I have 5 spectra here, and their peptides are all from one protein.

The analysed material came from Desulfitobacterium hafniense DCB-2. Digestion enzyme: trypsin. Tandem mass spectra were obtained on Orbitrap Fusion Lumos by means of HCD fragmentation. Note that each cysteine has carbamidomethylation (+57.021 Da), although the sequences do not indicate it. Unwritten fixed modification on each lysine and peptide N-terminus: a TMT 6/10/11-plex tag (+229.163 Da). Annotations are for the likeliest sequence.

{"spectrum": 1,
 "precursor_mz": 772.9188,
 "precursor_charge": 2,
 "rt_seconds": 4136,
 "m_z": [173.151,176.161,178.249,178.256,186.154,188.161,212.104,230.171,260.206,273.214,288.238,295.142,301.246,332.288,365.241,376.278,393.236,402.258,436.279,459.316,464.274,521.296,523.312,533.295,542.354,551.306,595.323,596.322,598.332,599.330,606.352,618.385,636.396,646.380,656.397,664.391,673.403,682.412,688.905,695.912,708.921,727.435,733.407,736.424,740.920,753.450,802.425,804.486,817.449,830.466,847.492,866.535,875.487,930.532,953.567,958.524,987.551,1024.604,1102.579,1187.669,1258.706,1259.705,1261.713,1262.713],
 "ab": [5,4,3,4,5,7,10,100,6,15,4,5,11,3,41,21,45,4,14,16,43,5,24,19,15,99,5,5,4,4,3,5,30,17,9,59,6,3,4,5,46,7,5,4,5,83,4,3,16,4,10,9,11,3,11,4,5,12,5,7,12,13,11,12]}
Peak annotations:
tag ion 230.171
a1 365.241
y1 376.278
b1 393.236
a2 436.279
y2-CH4SO 459.316
b2 464.274
y2 523.312
b3-H2O 533.295
b3 551.306
y3-CH4SO 606.352
a4 636.396
b4-H2O 646.380
b4 664.391
precursor-CH4SO(2+) 740.920
y5-CH4SO 817.449
a6 847.492
b6 875.487
y6-CH4SO 930.532
b7-CH4SO 958.524
Sequence: YASLPNM(ox)M(ox)K
Match probability: 0.99
Next best: nothing close

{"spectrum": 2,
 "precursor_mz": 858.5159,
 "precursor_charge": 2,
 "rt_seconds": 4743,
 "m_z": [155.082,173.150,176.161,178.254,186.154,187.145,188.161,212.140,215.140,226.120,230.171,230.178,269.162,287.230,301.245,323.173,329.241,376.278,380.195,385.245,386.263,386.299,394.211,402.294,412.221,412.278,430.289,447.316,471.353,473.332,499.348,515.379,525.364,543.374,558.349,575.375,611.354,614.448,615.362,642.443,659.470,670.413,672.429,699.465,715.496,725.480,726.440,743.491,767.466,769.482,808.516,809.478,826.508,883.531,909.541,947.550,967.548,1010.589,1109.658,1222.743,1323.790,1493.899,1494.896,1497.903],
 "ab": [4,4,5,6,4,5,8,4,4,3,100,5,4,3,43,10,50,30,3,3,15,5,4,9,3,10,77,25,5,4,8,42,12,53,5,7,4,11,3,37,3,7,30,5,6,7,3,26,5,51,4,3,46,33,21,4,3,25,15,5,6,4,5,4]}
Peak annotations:
int GP 155.082
int TI-CO 187.145
int TI 215.140
int PQ 226.120
tag ion 230.171
a1 301.245
int PPQ 323.173
b1 329.241
y1 376.278
int GPPQ 380.195
int PPQA 394.211
a2 402.294
b2-H2O 412.278
b2 430.289
y2 447.316
a3 515.379
b3-H2O 525.364
b3 543.374
y3-NH3 558.349
y3 575.375
a4 614.448
b4 642.443
y4 672.429
a5 715.496
b5-H2O 725.480
b5 743.491
y5 769.482
y6-NH3 809.478
y6 826.508
y7-CH4SO 909.541
b7 947.550
y8-CH4SO 1010.589
y9-CH4SO 1109.658
y10-CH4SO 1222.743
y11-CH4SO 1323.790
Sequence: VTIVTM(ox)GPPQAK
Match probability: 0.99
Next best: nothing close

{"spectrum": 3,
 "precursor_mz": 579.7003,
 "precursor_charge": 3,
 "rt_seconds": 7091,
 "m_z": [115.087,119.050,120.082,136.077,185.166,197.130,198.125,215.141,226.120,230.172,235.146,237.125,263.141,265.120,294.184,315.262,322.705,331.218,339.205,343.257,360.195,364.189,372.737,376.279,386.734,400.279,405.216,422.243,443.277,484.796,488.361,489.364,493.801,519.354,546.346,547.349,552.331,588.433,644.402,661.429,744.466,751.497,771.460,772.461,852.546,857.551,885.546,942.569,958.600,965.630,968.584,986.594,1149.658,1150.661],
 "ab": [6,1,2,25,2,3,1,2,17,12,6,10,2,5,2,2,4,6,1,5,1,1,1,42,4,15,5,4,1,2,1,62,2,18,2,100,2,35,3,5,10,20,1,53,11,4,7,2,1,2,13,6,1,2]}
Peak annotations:
immonium F 120.082
immonium Y 136.077
int LT-H2O 197.130
int PQ-CO 198.125
int LT 215.141
int PQ 226.120
tag ion 230.172
int YV-CO 235.146
int TY-CO 237.125
int YV 263.141
int TY 265.120
a1 315.262
int PQL 339.205
b1 343.257
int TYV 364.189
y1 376.279
b2 400.279
y2 489.364
a3 519.354
b3 547.349
y3 588.433
b4 644.402
a5 744.466
y4 751.497
b5 772.461
y5 852.546
a6 857.551
b6 885.546
a7 958.600
y6 965.630
b7-H2O 968.584
b7 986.594
b8 1149.658
b8 isotope 1150.661
Sequence: LGFPQLTYVIK
Match probability: 0.99
Next best: nothing close

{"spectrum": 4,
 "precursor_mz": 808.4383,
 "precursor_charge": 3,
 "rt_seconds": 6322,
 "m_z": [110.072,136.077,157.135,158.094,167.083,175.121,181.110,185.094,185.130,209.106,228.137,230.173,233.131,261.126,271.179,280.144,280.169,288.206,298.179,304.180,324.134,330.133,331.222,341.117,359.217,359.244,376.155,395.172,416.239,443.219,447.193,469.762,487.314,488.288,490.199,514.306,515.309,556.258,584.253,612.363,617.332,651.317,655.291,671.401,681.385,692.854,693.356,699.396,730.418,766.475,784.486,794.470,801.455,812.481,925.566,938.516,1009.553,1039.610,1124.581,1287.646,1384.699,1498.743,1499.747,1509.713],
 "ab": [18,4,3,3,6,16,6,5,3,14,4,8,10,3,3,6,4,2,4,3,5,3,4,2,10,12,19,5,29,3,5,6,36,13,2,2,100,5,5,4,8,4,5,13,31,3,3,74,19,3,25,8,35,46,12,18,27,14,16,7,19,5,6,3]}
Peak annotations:
immonium H 110.072
immonium Y 136.077
int AL-CO 157.135
y1-NH3 158.094
int PS-H2O 167.083
y1 175.121
int AH-CO 181.110
int PS 185.094
int AL 185.130
int AH 209.106
int IN 228.137
tag ion 230.173
int PY-CO 233.131
int PY 261.126
y2-NH3 271.179
int AHA 280.144
int PSI-H2O 280.169
y2 288.206
int PSI 298.179
int DAH 324.134
int EEA 330.133
a1 331.222
b1 359.217
y3 359.244
int PYD 376.155
int DAHA 395.172
b2 416.239
int ALEE 443.219
int PYDA 447.193
y8(2+) 469.762
a3 487.314
y4 488.288
int NPYD 490.199
b3 515.309
int PYDAH 584.253
b4 612.363
y5 617.332
int PYDAHA 655.291
a5 671.401
b5-H2O 681.385
y12(2+) 692.854
y12(2+) isotope 693.356
b5 699.396
y6 730.418
a6 784.486
b6-H2O 794.470
y7 801.455
b6 812.481
b7 925.566
y8 938.516
y9 1009.553
b8 1039.610
y10 1124.581
y11 1287.646
y12 1384.699
y13 1498.743
y13 isotope 1499.747
Sequence: EGVPSIINPYDAHALEEAIR
Match probability: 0.99
Next best: nothing close

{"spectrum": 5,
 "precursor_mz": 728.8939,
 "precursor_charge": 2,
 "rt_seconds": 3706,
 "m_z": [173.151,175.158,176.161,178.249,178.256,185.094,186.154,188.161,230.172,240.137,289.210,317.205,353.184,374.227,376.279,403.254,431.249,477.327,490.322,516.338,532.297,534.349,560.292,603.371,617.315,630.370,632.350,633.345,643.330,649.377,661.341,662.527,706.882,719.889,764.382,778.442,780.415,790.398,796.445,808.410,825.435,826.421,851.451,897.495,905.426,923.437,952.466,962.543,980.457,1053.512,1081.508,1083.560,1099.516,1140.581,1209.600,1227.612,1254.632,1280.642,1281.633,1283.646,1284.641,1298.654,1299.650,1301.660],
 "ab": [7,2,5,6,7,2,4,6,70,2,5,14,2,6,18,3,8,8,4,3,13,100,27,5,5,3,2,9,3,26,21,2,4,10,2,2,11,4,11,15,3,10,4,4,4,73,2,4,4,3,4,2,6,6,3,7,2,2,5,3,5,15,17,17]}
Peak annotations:
tag ion 230.172
a1 289.210
b1 317.205
b2 374.227
y1 376.279
a3 403.254
b3 431.249
y2 477.327
y3-H2O 516.338
a4 532.297
y3 534.349
b4 560.292
y4-NH3 632.350
a5 633.345
b5-H2O 643.330
y4 649.377
b5 661.341
precursor-H2O(2+) 719.889
y5-H2O 778.442
a6 780.415
b6-H2O 790.398
y5 796.445
b6 808.410
y6 897.495
b7-H2O 905.426
b7 923.437
a8 952.466
b8 980.457
a9 1053.512
b9 1081.508
y8 1083.560
y9 1140.581
Sequence: SGGETFDGTK
Match probability: 0.99
Next best: nothing close

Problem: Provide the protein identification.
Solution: Electron transfer flavoprotein small subunit (Dhaf_2776, B8FX81).

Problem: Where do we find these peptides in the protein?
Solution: EGVPSIINPYDAHALEEAIR (28-47), VTIVTMGPPQAK (56-67), LGFPQLTYVIK (139-149), YASLPNMMK (190-198), SGGETFDGTK (238-247).

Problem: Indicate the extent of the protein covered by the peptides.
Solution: That is 62 of 277 residues, so 22%.